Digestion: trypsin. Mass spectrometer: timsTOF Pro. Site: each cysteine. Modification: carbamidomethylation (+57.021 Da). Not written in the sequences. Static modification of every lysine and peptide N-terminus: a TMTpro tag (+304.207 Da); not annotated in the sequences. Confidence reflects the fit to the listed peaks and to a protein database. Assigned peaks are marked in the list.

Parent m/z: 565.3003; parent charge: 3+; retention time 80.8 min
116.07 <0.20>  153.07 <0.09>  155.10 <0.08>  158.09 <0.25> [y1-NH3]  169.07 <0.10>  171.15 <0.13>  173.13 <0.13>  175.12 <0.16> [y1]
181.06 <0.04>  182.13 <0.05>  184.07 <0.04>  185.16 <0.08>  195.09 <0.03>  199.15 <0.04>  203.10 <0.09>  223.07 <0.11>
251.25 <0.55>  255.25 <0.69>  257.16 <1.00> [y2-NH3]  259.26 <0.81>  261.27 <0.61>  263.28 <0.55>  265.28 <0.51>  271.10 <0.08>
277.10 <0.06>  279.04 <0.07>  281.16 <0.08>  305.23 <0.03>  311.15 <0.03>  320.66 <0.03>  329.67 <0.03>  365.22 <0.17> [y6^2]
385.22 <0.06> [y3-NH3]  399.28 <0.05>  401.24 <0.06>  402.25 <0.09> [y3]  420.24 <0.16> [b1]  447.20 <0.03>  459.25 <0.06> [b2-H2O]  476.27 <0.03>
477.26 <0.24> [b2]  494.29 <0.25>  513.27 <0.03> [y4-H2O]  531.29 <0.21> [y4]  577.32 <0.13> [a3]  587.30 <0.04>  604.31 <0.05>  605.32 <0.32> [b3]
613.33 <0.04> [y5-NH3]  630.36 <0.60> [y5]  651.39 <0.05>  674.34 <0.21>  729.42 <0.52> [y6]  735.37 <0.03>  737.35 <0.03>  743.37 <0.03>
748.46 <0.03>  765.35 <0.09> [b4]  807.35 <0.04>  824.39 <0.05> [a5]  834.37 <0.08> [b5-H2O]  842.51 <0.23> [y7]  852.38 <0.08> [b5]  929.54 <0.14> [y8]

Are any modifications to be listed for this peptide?
No, none to report.

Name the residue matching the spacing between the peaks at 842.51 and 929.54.
The peaks are 87.03 apart, matching serine (S) with residue mass 87.03.

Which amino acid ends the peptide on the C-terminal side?
Arginine, symbol R.

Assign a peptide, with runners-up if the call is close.
DGQCSLVVEQVR (99%)

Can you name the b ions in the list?
b1, b2, b3, b4 and b5.

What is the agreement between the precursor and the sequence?
The deviation from the calculated m/z of 565.3003 is +0.1 ppm.

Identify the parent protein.
Leucine rich repeat containing 47 (A0A8C2M7L6), residues 600 to 611; the same sequence is also encoded elsewhere (other genes: 2).